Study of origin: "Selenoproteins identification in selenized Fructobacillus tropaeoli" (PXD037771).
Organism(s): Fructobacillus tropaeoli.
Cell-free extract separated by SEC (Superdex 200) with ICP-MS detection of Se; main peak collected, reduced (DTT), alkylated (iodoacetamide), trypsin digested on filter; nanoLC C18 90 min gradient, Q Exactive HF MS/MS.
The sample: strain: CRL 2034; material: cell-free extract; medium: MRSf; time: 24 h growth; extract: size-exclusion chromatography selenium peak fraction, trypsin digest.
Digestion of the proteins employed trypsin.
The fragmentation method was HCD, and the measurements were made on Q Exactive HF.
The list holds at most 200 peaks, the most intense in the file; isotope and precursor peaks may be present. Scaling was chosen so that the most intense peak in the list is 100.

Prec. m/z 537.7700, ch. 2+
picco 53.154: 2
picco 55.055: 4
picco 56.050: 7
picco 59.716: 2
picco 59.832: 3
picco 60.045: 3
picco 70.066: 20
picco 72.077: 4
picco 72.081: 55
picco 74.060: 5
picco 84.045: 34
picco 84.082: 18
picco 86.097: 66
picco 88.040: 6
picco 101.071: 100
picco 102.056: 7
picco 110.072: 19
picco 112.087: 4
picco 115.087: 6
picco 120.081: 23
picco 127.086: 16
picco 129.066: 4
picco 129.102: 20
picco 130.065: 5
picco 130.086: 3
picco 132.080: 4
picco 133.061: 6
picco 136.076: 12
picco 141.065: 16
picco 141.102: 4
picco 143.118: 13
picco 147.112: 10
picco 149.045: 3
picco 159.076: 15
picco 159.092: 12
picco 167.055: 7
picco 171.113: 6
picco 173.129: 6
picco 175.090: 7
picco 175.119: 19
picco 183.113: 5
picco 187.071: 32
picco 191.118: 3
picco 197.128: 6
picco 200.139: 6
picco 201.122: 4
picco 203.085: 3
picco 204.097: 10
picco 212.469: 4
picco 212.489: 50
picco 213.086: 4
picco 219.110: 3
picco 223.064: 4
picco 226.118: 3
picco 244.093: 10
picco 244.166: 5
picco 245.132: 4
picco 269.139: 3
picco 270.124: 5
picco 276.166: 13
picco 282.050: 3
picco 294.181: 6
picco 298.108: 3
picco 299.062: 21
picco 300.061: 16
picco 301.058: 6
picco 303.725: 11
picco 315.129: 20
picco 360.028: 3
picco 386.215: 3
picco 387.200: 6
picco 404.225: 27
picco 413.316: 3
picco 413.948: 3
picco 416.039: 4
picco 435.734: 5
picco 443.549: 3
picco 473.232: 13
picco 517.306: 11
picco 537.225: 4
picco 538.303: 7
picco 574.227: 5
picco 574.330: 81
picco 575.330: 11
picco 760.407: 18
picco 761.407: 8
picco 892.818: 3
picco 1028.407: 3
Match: ADQWGIQTR (confident)
Modified residues: none | Elemental formula: C46H71N15O15 | Mass error: +0.0 ppm | Backbone bonds with an ion: 7 of 8 | Neutral mass: 1073.525 Da | Order not shown by the fragments: A1-D2
Peak assignments:
ion	m/z
imm. T	74.060
imm. Q-17	84.045
imm. L/I	86.097
imm. D	88.040
imm. Q	101.071
imm. R-17	112.087
a2	159.076
imm. W	159.092
y1	175.119
b2	187.071
y2	276.166
b3	315.129
y3-18	386.215
y3-17	387.200
y3	404.225
y7-18^2+	435.734
y4	517.306
y5	574.330
y5 iso1	575.330
y6	760.407
y6 iso1	761.407